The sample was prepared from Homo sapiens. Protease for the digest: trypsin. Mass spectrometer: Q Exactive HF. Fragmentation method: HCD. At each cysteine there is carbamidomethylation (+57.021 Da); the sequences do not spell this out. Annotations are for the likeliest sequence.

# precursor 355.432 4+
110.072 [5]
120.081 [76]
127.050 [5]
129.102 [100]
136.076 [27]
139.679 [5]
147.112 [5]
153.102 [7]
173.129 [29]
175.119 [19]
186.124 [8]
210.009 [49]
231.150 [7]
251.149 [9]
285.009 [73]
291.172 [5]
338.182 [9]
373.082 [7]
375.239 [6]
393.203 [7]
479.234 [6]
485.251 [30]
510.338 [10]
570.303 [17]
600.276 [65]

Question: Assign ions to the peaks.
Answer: 175.119 = y1, 338.182 = y2, 485.251 = y3, 600.276 = y4, 393.203 = y6++, 375.239 = b3, 186.124 = GK internal, 120.081 = imm F, 136.076 = imm Y

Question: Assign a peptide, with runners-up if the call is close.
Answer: {"KVFSGDGKDFYR": "99%"}

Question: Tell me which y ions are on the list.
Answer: y1, y2, y3, y4 and y6.

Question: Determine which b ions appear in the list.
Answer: b3.

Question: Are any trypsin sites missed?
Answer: Missed cleavages: 2; C-terminal to K1 and K8.